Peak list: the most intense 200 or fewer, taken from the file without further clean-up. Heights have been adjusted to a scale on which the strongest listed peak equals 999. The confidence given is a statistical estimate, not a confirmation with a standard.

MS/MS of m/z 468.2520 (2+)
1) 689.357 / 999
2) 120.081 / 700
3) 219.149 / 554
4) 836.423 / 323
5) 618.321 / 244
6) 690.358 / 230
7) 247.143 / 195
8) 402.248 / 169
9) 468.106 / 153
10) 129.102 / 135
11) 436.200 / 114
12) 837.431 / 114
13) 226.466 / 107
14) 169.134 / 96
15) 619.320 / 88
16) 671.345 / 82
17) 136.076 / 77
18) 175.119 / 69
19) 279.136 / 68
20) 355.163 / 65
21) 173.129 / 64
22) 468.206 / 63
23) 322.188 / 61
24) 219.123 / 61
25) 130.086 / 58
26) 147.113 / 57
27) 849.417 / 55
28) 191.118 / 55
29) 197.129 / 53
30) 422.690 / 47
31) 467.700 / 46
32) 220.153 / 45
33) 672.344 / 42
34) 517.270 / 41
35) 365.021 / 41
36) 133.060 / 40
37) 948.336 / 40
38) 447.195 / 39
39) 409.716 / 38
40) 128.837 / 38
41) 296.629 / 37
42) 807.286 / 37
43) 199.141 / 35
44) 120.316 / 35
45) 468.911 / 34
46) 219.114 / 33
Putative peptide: VFATDNLR
Estimated probability: 99%
Theoretical neutral mass: 934.4872 Da; Bonds covered: 6 of 7; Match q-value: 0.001; Neutral mass: 934.489 Da; Residues the ladder does not order: N6-L7
Assigned peaks:
120.081,imm(F)
175.119,y1
191.118,int. FA-28
219.114,int. FA
219.149,a2
220.153,a2+i
247.143,b2
402.248,y3
409.716,y7-18(2+)
517.270,y4
618.321,y5
619.320,y5+i
671.345,y6-18
672.344,y6-18+i
689.357,y6
690.358,y6+i
836.423,y7
837.431,y7+i

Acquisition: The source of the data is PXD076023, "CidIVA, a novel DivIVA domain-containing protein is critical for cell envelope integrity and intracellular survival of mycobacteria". Conditions of this sample: organism: Mycobacterium smegmatis; material: cell lysate immunoprecipitate; treatment: anti-FLAG pull-down; time: 12 h growth. Enzymatic digestion was performed using trypsin. MS/MS on orbitrap, fragmentation by HCD.